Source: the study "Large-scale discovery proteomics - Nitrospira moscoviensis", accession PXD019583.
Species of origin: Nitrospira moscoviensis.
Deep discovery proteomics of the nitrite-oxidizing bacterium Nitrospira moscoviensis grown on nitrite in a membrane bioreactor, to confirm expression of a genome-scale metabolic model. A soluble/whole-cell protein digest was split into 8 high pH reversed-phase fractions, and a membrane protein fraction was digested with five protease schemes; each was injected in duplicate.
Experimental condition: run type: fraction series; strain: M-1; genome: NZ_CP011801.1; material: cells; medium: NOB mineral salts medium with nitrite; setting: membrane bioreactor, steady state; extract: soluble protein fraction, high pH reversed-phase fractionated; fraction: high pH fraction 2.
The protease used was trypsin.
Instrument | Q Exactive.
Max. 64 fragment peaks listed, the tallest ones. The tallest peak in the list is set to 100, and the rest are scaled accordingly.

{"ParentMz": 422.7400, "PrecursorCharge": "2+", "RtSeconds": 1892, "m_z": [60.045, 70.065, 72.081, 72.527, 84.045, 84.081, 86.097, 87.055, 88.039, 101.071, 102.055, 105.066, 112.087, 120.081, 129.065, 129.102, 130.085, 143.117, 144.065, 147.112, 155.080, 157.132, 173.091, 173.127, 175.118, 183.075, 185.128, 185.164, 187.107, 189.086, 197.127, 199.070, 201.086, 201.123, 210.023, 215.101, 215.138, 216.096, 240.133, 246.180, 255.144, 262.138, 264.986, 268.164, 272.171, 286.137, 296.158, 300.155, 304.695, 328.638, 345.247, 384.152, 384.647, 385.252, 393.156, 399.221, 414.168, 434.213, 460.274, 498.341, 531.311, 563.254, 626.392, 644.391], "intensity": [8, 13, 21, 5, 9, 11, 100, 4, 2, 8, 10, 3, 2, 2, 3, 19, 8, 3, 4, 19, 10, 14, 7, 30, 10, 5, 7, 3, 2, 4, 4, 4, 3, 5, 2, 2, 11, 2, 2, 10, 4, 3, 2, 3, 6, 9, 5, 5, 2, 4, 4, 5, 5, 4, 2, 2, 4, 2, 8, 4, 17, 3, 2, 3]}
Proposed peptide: EALADVVK, firm
Molecular formula: C37H65N9O13
Precursor mass error: -5.6 ppm
Explained intensity: 60%
Protein: Penicillin-binding protein 2 (mrdA, A0A0K2G8K4)
Position in protein: 507-514
Taxon: Nitrospira moscoviensis
Residues the ladder does not order: E1-A2
Ions assigned:
* 72.081 = Imm-V
* 84.045 = Imm-E-H2O
* 84.081 = Imm-K-NH3
* 86.097 = Imm-L/I
* 88.039 = Imm-D
* 102.055 = a(1)
* 129.102 = y(1)-H2O
* 130.085 = y(1)-NH3
* 147.112 = y(1)
* 157.132 = int AL-CO
* 173.091 = a(2)
* 183.075 = b(2)-H2O
* 185.128 = int AL
* 187.107 = int DV-CO
* 201.086 = b(2)
* 215.101 = int DV
* 246.180 = y(2)
* 286.137 = int ADV
* 296.158 = b(3)-H2O
* 300.155 = int LAD
* 345.247 = y(3)
* 399.221 = int LADV
* 460.274 = y(4)
* 531.311 = y(5)
* 644.391 = y(6)